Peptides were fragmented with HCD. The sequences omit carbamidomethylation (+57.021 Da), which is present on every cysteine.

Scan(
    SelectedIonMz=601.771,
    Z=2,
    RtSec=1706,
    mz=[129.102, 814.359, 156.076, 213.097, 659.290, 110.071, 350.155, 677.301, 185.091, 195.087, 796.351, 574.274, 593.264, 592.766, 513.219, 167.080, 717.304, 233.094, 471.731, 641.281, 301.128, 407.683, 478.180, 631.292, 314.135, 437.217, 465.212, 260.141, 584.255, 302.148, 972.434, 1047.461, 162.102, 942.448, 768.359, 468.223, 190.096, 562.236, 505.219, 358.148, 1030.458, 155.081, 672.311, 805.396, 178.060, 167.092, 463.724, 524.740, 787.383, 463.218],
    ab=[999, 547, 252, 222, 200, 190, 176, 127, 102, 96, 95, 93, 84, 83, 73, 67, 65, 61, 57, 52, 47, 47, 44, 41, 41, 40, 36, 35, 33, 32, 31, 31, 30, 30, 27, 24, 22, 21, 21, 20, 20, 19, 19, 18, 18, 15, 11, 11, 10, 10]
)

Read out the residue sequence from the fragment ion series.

The precursor sits at m/z 601.771 with charge 2+, so the neutral mass is 1201.527 Da.

y series (read from the C-terminus; start 19.018, water plus a proton):
y1 156.076: +137.058 = H
y2 213.097: +57.021 = G
y3 350.155: +137.058 = H
y4 513.219: +163.064 = Y
y6 717.304: +204.085 = a gap consistent with F + G
y7 814.359: +97.055 = P
y8 942.448: +128.089 = K
Intact peptide (MH+) less the final y ion: 260.09 = a gap consistent with E + M

That gives <gap 260.09>KP<gap 204.085>YHGH; these steps do not settle the rest.

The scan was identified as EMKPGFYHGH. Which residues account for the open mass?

EM weighs 260.083, for the gap of 260.09.
GF weighs 204.090, for the gap of 204.085.
The peptide's calculated mass is 1201.534 Da.

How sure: 99%
Peak identities:
110.07 H immonium
155.08 int PG
156.08 y1
195.09 y2-H2O
213.10 y2
233.09 a2
260.14 int MK
301.13 int YH
302.15 int PGF
350.16 y3
358.15 int YHG
407.68 y7++
463.22 y8-NH3++
463.72 y8-NH3++ isotope
465.21 int PGFY
468.22 b4-H2O
471.73 y8++
505.22 int GFYH
513.22 y4
592.77 parent-H2O++
593.26 parent-H2O++ isotope
659.29 int PGFYHG
672.31 b6-H2O
717.30 y6
814.36 y7
942.45 y8
972.43 b8-H2O
1047.46 b9